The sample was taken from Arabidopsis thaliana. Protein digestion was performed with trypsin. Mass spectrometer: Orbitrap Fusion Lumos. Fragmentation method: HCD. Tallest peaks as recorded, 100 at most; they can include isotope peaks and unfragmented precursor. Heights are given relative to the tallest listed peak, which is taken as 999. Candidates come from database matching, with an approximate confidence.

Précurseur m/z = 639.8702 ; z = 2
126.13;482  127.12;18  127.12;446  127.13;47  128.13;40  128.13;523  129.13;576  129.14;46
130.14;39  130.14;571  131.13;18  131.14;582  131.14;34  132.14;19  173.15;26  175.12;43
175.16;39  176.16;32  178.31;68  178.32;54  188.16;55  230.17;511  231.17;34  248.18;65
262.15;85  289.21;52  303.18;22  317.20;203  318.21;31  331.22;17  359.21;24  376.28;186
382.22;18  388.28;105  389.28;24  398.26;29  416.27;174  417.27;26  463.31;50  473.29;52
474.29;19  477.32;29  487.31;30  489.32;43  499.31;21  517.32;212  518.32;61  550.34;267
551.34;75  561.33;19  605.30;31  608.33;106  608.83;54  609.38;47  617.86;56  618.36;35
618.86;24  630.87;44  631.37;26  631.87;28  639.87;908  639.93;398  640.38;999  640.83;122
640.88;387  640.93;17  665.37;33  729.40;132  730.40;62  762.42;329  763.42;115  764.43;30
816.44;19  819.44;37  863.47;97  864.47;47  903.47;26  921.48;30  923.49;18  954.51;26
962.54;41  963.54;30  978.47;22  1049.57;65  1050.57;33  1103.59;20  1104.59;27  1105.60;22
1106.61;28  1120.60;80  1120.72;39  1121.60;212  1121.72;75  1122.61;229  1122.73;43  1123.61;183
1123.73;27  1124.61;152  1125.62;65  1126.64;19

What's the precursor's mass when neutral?
In daltons, 1277.726, from (m/z − 1.00728) × 2.

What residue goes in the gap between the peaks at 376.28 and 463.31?
The interval measures 87.03 and matches serine (S), residue mass 87.03.

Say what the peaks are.
m/z 376.28: y1
m/z 463.31: y2
m/z 550.34: y3
m/z 665.37: y4
m/z 762.42: y5
m/z 863.47: y6
m/z 962.54: y7
m/z 317.20: b1
m/z 416.27: b2
m/z 517.32: b3
m/z 729.40: b5
m/z 816.44: b6
m/z 903.47: b7
m/z 398.26: b2-H2O
m/z 499.31: b3-H2O
m/z 289.21: a1
m/z 388.28: a2
m/z 489.32: a3
m/z 630.87: precursor-H2O 2+
m/z 639.87: precursor 2+
m/z 230.17: intact tag
m/z 126.13: reporter
m/z 127.12: reporter
m/z 127.12: reporter
m/z 127.13: reporter
m/z 128.13: reporter
m/z 128.13: reporter
m/z 129.13: reporter
m/z 129.14: reporter
m/z 130.14: reporter
m/z 130.14: reporter
m/z 131.13: reporter
m/z 131.14: reporter
m/z 131.14: reporter
m/z 132.14: reporter M+1
m/z 231.17: intact tag M+1
m/z 318.21: b1 M+1
m/z 389.28: a2 M+1
m/z 417.27: b2 M+1
m/z 518.32: b3 M+1
m/z 551.34: y3 M+1
m/z 631.37: precursor-H2O 2+ M+1
m/z 631.87: precursor-H2O 2+ M+2
m/z 730.40: b5 M+1
m/z 763.42: y5 M+1
m/z 764.43: y5 M+2
m/z 864.47: y6 M+1
m/z 963.54: y7 M+1

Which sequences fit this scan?
1. (tmt)-SVTPDSSK(tmt)	confident, 99%